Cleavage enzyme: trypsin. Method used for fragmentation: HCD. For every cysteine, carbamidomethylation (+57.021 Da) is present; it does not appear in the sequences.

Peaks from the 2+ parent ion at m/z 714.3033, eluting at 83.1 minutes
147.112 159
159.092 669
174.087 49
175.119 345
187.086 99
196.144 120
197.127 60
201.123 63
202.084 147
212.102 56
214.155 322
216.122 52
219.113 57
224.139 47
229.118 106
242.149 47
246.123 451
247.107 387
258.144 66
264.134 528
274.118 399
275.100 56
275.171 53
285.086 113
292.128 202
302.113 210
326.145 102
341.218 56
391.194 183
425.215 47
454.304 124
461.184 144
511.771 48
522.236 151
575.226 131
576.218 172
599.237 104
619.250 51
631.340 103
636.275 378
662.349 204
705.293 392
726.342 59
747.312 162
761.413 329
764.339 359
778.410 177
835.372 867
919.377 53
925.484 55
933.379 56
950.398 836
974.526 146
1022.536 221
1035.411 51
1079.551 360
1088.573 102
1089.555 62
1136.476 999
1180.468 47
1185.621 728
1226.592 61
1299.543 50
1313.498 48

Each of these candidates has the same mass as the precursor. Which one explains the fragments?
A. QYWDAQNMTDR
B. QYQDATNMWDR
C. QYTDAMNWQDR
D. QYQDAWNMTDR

Candidate A.

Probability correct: 0.99
Labelled peaks:
m/z 175.119: y1
m/z 391.194: y3
m/z 522.236: y4
m/z 636.275: y5
m/z 764.339: y6
m/z 835.372: y7
m/z 950.398: y8
m/z 1136.476: y9
m/z 1299.543: y10
m/z 292.128: b2
m/z 619.250: y5-NH3
m/z 747.312: y6-NH3
m/z 933.379: y8-NH3
m/z 274.118: b2-H2O
m/z 275.100: b2-NH3
m/z 461.184: b3-NH3
m/z 575.226: b4-H2O
m/z 264.134: a2
m/z 705.293: prec-H2O 2+
m/z 302.113: internal-WD
m/z 159.092: W immonium